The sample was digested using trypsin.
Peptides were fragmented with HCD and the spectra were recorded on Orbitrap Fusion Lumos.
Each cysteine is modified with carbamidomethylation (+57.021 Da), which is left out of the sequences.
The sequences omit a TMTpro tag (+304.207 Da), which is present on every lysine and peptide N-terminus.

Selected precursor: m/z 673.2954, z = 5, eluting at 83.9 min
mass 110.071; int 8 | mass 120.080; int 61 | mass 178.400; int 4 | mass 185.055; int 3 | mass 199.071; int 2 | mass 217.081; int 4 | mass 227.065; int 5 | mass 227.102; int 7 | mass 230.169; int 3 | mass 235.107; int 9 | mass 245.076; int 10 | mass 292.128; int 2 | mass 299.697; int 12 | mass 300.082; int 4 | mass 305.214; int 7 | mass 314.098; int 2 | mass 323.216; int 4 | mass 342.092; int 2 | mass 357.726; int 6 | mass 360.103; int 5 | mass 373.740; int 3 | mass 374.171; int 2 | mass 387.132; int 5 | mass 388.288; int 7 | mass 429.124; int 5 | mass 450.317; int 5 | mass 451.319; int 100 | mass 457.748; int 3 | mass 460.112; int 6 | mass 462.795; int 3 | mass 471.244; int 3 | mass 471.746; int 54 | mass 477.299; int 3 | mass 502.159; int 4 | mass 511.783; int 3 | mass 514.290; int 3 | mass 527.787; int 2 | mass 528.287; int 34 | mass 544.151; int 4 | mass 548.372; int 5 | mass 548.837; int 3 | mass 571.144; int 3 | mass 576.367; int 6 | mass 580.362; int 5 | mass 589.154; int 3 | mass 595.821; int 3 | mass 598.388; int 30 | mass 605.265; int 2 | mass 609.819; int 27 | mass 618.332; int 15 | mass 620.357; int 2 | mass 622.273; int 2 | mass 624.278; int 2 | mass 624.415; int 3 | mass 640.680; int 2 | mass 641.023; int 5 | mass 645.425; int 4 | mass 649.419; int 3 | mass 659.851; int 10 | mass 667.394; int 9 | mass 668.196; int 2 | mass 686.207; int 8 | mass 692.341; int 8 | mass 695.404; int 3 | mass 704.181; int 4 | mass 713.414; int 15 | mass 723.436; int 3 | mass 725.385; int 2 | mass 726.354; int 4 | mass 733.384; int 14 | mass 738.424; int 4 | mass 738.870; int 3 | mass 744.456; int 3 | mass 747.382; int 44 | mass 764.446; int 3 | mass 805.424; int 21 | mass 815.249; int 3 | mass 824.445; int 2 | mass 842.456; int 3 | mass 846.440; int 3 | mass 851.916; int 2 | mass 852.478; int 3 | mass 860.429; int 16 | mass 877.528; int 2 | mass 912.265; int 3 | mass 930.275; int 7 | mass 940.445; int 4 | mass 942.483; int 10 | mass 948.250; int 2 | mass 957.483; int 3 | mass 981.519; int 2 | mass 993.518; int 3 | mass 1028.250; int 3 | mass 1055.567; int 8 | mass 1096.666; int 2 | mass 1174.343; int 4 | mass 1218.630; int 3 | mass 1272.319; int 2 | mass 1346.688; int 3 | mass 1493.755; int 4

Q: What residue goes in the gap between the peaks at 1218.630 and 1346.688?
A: Between the peaks lies a gap of 128.058, matching glutamine (Q), for which the residue mass is 128.059.

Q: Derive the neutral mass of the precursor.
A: 3361.441 Da, where the mass equals 5 times (m/z − 1.00728).

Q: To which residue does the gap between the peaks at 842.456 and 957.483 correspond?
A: The interval measures 115.027 and matches aspartate (D), residue mass 115.027.

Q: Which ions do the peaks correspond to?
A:
451.319	y1
598.388	y2
299.697	y2²⁺
713.414	y3
842.456	y4
957.483	y5
692.341	b3
805.424	b4
942.483	b5
471.746	b5²⁺
1055.567	b6
528.287	b6²⁺
1218.630	b7
609.819	b7²⁺
1346.688	b8
1493.755	b9
747.382	b9²⁺
860.429	b11²⁺
940.445	b12²⁺
695.404	y3-H2O
824.445	y4-H2O
738.870	b9-NH3²⁺
851.916	b11-NH3²⁺
217.081	int. DE-CO
227.065	int. DE-H2O
227.102	int. PE
245.076	int. DE
292.128	int. YQ
342.092	int. DED-H2O
360.103	int. DED
374.171	int. FPE
387.132	int. PEC
502.159	int. PECD
110.071	immonium H
120.080	immonium F
305.214	tag ion

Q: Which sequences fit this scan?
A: EEEIHIYQFPECDS(ph)DEDEDFK
Assignment confidence: 99%

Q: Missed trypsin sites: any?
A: Missed cleavages: none.

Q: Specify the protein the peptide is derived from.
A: Septin-1 (SEPTIN1, Q8WYJ6), residues 198 to 218.